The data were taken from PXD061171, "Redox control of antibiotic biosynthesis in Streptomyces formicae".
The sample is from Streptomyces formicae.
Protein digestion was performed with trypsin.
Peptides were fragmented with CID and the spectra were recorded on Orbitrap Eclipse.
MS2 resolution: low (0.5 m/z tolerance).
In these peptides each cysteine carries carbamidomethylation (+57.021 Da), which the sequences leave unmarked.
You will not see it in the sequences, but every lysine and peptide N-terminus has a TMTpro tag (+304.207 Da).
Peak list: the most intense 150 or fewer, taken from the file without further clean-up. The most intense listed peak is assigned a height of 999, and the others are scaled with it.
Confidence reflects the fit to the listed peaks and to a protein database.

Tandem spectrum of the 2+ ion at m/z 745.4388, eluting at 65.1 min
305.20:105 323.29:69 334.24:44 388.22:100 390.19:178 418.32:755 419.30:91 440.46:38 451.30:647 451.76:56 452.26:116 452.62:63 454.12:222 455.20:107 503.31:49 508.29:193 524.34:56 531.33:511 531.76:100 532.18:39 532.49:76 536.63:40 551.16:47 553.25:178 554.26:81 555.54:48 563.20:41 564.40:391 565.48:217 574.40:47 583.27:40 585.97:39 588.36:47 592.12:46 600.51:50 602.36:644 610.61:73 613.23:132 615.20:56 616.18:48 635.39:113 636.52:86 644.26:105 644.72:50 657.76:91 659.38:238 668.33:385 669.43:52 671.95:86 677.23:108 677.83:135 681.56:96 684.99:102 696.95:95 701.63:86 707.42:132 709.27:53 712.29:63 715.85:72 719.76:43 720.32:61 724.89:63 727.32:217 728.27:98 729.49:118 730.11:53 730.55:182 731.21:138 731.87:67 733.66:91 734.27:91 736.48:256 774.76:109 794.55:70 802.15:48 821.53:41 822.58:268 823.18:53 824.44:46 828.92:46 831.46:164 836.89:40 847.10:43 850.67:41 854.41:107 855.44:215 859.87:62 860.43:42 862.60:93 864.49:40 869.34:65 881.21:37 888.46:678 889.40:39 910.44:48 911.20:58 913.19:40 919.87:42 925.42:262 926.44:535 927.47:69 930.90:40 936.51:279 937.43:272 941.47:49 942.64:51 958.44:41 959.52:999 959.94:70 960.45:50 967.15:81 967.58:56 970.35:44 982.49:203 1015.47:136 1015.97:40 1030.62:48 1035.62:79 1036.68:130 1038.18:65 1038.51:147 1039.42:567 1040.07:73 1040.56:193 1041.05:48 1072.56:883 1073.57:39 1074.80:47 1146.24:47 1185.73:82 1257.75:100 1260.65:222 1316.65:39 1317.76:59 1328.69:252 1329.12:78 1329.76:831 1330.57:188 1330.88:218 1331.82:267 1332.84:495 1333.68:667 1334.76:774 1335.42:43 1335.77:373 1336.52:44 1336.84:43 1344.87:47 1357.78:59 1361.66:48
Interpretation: LIAGYCGK
Reliability: 0.99
Chemical formula: C55[13C]14H114N12[15N]4O17S
Calculated monoisotopic mass: 1488.8620 Da
Error: +0.7 ppm
Bonds covered: 7 of 7
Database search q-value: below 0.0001
Observed mass: 1488.863 Da
Annotation: a1 = 390.19 | b1 = 418.32 | b1 13C = 419.30 | y1 = 451.30 | a2 = 503.31 | y2 = 508.29 | b2 = 531.33 | a3 = 574.40 | b3 = 602.36 | b4 = 659.38 | y3 = 668.33 | y3 13C = 669.43 | precursor-H2O++ = 736.48 | b5 = 822.58 | y4 = 831.46 | y5 = 888.46 | y5 13C = 889.40 | y6-H2O = 941.47 | y6 = 959.52 | b6 = 982.49 | b7 = 1039.42 | y7 = 1072.56 | y7 13C = 1073.57